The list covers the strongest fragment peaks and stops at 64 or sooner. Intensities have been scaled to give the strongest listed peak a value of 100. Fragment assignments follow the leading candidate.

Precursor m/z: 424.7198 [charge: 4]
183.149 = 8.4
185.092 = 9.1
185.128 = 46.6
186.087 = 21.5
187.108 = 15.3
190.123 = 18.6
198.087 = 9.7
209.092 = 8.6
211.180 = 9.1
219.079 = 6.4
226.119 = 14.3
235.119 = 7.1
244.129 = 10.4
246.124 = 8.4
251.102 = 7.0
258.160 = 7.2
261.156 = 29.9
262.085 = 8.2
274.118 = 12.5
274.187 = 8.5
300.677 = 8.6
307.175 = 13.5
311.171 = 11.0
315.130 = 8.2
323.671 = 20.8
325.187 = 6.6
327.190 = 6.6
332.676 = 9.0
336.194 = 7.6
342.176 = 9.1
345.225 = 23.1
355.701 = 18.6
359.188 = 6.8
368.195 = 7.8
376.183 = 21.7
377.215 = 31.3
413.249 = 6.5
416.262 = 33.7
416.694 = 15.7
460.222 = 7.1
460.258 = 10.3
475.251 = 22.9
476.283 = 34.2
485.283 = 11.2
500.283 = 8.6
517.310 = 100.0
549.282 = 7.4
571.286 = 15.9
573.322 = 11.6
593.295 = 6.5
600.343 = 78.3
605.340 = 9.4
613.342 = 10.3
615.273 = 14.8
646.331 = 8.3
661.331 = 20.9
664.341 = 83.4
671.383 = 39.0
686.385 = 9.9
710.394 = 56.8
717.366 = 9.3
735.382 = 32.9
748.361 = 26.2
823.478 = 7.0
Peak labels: 377.215 y3 +TTR; 476.283 y4 +V; 613.342 y5 +H; 307.175 y5^2; 710.394 y6 +P; 355.701 y6^2; 823.478 y7 +L; 605.340 y11^2; 262.085 b2 +M(ox)N; 198.087 b2-CH4SO
Best match: M(ox)NQPSGNKLPHVTTR
Match confidence: secure
PTMs: oxidation on M1
Formula: C70H118N24O23S
Mass error: -1.3 ppm
Backbone bonds with an ion: 7 of 14
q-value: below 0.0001
From protein: 3-methyl-2-oxobutanoate hydroxymethyltransferase (panB, Q8KCS2)
Protein's organism: Chlorobaculum tepidum
Precursor neutral mass: 1694.850 Da
Probable second peptide in the scan: LAM(ox)TAAVR/2 at m/z 424.74, with 185.128 b2; 274.187 y2; 345.225 y3; 416.262 y4; 517.310 y5; 664.341 y6; 735.382 y7

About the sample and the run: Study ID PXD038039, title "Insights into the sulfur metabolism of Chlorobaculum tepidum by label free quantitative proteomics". Source species: Chlorobaculum tepidum TLS. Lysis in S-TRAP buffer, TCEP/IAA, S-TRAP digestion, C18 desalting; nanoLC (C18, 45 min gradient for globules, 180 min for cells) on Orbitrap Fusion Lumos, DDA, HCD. Conditions of this sample: material: whole cell lysate; time: 40 hours post incubation. Digestion protease: trypsin. Fragmented using HCD.